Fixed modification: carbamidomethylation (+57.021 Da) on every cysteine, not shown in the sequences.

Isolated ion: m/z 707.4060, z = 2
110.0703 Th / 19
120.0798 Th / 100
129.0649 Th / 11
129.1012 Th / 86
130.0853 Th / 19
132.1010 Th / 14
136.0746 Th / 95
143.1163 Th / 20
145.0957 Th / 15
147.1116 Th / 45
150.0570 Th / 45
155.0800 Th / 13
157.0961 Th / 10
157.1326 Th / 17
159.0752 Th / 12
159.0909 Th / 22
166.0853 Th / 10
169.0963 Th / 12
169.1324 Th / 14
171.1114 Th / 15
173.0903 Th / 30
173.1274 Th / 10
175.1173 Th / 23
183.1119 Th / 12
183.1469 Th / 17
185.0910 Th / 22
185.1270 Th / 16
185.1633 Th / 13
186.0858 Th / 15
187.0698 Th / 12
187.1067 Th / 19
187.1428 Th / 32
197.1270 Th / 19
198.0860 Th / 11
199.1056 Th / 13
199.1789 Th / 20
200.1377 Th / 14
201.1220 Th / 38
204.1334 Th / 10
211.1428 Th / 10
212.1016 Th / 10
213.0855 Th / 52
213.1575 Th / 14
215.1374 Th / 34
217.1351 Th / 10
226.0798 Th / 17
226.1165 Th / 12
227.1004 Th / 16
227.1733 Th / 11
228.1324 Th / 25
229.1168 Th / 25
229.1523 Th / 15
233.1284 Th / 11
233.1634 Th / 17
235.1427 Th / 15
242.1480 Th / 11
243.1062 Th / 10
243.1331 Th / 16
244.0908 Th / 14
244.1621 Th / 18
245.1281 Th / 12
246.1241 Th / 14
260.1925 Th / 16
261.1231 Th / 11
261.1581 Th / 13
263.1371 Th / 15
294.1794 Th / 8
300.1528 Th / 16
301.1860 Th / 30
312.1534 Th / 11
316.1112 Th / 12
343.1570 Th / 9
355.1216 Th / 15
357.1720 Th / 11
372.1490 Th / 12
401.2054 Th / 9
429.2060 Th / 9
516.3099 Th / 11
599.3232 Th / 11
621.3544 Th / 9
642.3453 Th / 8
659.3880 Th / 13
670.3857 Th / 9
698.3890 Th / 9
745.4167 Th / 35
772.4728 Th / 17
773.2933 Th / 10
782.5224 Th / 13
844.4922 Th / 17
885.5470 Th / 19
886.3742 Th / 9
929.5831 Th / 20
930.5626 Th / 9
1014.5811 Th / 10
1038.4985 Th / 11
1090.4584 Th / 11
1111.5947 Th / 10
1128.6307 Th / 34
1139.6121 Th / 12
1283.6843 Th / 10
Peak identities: a2 = 145.0957, b2-18 = 155.0800, b2 = 173.0903, y1 = 175.1173, y10^2+ = 621.3544, b6 = 642.3453, y5 = 659.3880, precursor-18^2+ = 698.3890, y6 = 772.4728, y7 = 885.5470, y8 = 1014.5811, y9-17 = 1111.5947, y9 = 1128.6307
Best hit: TAINELINKLER
Confidence: fairly high
Other contenders: none found
Modifications: none
Error: -0.9 ppm
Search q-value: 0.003
Precursor neutral mass: 1412.797 Da

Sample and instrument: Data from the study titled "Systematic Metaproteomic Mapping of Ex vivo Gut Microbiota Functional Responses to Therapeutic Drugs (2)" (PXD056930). Protease used: trypsin. Which instrument and fragmentation? Orbitrap Exploris 480 and HCD.